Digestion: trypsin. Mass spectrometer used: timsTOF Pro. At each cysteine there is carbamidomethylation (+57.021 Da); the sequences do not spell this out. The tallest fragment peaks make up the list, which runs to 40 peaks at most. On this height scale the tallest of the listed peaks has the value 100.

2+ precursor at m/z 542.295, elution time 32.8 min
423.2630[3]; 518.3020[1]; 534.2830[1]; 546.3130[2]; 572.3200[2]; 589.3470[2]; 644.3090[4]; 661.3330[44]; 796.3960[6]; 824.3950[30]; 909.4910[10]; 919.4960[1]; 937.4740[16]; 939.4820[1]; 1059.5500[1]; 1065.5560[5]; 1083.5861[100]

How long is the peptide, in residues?
A total of 8 residues.

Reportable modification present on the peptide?
No.

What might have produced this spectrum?
REFLDYIK
Estimated probability: 99%
Alternative assignments: none

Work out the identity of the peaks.
- y3, 423.2630
- b4, 546.3130
- b5-NH3, 644.3090
- b5, 661.3330
- b6, 824.3950
- a7, 909.4910
- b7, 937.4740
- parent, 1083.5861

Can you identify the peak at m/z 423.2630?
The peak at m/z 423.2630 is the ion y3, which here means the last 3 residues (YIK), charge 1+.

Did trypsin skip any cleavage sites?
Yes: after R1 (1 in all).